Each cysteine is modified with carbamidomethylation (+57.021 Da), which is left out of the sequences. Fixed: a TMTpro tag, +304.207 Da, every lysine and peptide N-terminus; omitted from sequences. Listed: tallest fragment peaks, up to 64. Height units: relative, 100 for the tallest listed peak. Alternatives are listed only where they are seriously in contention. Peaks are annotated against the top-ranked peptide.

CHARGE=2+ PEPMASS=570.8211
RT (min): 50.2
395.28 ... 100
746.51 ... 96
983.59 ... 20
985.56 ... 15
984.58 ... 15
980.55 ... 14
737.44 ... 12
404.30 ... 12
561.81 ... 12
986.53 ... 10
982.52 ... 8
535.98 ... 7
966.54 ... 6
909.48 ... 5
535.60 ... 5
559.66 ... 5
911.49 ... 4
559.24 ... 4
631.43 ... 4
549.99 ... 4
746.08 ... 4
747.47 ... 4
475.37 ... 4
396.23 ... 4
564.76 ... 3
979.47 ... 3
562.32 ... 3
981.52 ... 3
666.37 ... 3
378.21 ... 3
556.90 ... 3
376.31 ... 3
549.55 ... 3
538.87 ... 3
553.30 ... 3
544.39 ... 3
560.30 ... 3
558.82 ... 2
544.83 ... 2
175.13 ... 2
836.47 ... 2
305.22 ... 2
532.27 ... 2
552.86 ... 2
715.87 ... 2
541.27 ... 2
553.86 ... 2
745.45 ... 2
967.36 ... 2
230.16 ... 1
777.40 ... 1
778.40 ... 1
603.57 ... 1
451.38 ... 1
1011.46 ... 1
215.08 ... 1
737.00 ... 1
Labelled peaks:
395.28: y3+
746.51: b5+
737.44: y7+
404.30: b1+
561.81: precursor-H2O++
966.54: b7+
909.48: b6+
631.43: b4+
747.47: b5+ iso1
475.37: b2+
396.23: y3+ iso1
666.37: y6+
378.21: y3-NH3+
376.31: a1+
175.13: y1+
967.36: b7+ iso1
Top candidate: VAGVDYGR
Assignment confidence: almost certain
Calculated mass: 1139.6260 Da
Intensity explained: 61%
Cleavages seen: 6 of 7
Taxon: Streptomyces formicae
Stretches of unproven order: G3-V4

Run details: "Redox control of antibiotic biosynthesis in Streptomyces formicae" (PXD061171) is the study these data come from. Species sampled: Streptomyces formicae. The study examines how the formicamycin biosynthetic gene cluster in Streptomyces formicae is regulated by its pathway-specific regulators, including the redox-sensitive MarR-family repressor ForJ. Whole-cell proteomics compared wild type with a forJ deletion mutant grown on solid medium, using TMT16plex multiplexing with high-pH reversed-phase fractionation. Sample details: material: whole-cell biomass; medium: SFM agar; time: 5 days growth. Protease: trypsin. Instrument and fragmentation method: Orbitrap Eclipse, CID. Fragment tolerance: 0.5 m/z.